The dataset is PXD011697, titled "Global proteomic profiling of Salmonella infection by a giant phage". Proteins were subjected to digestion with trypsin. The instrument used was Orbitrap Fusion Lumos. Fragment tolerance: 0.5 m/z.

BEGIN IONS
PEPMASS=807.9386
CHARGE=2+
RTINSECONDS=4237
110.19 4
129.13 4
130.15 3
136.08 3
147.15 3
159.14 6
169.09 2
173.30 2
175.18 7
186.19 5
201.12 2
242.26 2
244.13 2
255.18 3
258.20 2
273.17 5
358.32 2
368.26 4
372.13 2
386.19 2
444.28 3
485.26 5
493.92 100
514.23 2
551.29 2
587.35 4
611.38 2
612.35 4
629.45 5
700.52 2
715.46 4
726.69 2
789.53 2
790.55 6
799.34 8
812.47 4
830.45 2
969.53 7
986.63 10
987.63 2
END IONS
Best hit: GQSLQDPFLNALRR (99%)
Elemental formula: C70H115N23O21 | Calculated mass: 1613.8638 Da | Mass error: -0.7 ppm | Matched intensity: 65% | Precursor neutral mass: 1613.863 Da
Ion assignments: 493.92 y8(2+); 986.63 y8; 175.18 y1; 273.17 b3; 186.19 b2; 629.45 y5; 612.35 b6-NH3; 368.26 b4-H2O; 715.46 y12(2+); 255.18 b3-H2O; 444.28 y3; 169.09 b2-NH3; 386.19 b4; 987.63 y8 iso1